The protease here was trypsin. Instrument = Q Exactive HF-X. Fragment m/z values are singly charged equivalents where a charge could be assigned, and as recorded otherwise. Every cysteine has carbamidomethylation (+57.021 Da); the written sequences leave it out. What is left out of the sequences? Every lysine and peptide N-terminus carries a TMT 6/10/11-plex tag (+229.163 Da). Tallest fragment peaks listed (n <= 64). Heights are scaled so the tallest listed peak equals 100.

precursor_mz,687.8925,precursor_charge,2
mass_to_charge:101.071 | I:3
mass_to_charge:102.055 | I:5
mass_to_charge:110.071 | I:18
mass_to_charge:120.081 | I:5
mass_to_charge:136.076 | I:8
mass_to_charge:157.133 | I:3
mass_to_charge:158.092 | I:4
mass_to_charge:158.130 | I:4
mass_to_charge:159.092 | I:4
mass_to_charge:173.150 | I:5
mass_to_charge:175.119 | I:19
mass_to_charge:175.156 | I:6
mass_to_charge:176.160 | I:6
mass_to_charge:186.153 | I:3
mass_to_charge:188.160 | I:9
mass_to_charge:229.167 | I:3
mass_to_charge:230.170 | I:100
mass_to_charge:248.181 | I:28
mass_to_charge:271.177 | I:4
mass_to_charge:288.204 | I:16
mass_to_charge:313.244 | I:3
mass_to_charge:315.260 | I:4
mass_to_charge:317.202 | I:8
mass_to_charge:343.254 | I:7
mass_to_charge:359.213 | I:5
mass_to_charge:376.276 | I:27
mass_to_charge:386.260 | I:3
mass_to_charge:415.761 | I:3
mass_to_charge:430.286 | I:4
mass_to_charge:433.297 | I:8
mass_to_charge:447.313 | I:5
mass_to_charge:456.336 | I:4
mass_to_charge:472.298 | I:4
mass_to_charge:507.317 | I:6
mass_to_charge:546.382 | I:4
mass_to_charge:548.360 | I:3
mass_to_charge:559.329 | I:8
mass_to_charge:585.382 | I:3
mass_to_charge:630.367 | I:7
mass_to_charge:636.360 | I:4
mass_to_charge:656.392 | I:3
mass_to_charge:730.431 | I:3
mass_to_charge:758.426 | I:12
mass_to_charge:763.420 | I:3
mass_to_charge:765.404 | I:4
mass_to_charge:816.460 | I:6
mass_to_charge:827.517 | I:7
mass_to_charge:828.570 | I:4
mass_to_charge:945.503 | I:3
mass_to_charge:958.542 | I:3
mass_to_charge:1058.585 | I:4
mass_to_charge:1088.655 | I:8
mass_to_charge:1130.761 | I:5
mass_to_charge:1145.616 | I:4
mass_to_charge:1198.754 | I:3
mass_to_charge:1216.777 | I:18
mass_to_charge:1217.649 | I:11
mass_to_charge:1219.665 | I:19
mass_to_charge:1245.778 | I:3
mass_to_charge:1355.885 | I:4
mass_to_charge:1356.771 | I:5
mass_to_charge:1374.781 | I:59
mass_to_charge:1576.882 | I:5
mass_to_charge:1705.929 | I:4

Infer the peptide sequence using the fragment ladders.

Precursor at m/z 687.8925 and 2+, hence neutral mass 1373.770 Da.

y series, reading in from the C-terminus, initial value water plus a proton (19.018):
y1 175.119: +156.101 = R
y2 288.204: +113.085 = L/I
y(n) 816.460: +528.256 = a gap of unknown composition
y(n) 945.503: +129.043 = E
y(n) 1058.585: +113.082 = L/I
Whole peptide (MH+) minus the last y ion: 316.19 = S with the terminal +229.16

b series (read from the N-terminus; start 1.007, a proton):
b1 317.202: +316.195 = S with the terminal +229.16
b2 430.286: +113.084 = L/I
b3 559.329: +129.043 = E
b4 630.367: +71.038 = A
b5 758.426: +128.059 = Q
b7 958.542: +200.116 = a gap, perhaps L/I + S, or T + V
Taking water and the last b ion from MH+ leaves 398.23 = a gap of unknown composition

Joining the ladders at b 958.542 and y 288.204: 129.04 = E

Sequence with mass gaps: SLEAQ[200.116]ELR. L stands for leucine or isoleucine, which have the same mass.

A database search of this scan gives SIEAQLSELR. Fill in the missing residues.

LS accounts for the 200.116 gap (calc. 200.116).
Total: 1373.772 Da calculated, 1373.770 Da from the precursor.

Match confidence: secure, 99%
Ion assignments:
175.119,y_1
288.204,y_2
816.460,y_7
945.503,y_8
1058.585,y_9
317.202,b_1
430.286,b_2
559.329,b_3
630.367,b_4
758.426,b_5
958.542,b_7
158.092,y_1-NH3
271.177,y_2-NH3
730.431,a_5
1374.781,prec
101.071,imm. Q
102.055,imm. E
230.170,intact tag